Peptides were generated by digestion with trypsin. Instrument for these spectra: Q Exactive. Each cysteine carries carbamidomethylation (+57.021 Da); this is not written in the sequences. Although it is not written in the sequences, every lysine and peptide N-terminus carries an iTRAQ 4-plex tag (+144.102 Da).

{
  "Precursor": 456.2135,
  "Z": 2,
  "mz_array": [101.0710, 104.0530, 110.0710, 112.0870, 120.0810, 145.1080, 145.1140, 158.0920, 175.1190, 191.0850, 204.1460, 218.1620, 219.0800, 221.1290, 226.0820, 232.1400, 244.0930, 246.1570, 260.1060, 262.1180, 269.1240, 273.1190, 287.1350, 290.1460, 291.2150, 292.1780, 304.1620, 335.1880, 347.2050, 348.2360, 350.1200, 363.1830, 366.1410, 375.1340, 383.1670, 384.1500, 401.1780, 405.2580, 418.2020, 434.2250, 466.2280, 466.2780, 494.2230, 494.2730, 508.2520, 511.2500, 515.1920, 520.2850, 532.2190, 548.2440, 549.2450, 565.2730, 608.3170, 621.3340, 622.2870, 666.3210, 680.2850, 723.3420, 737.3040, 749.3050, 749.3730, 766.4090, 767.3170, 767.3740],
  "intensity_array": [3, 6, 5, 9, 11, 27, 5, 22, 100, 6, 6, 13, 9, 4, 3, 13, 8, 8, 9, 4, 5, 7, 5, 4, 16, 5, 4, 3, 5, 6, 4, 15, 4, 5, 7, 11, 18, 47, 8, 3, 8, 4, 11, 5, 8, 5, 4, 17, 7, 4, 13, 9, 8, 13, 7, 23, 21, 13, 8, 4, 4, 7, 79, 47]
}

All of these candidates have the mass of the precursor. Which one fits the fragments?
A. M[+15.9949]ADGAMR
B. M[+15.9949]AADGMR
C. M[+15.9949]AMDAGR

C.

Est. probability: 85%
What each peak is: [(175.1190, "y_1"), (232.1400, "y_2"), (418.2020, "y_4"), (549.2450, "y_5"), (363.1830, "b_2"), (494.2230, "b_3"), (680.2850, "b_5"), (737.3040, "b_6"), (158.0920, "y_1-NH3"), (401.1780, "y_4-NH3"), (532.2190, "y_5-NH3"), (335.1880, "a_2"), (466.2280, "a_3"), (244.0930, "DAG internal"), (375.1340, "MDAG internal"), (104.0530, "immonium M"), (112.0870, "immonium R-NH3"), (145.1080, "cleaved tag")]